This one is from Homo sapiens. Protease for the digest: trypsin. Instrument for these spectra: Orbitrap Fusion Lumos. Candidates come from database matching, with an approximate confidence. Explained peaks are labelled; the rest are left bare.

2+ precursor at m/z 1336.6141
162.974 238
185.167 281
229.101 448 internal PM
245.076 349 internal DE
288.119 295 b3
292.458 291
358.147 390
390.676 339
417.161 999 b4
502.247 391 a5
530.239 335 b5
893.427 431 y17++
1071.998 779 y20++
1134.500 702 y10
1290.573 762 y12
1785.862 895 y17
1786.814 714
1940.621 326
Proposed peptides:
1. TADEIPMEPGDIIGVAGNHWDGYSK (90%)
Formula: C117H174N30O40S; Intensity explained: 71%; Bonds covered: 6 of 24; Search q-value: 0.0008; Order not shown by the fragments: T1-D3, P6-E8, P9-I13, G14-V15, A16-K25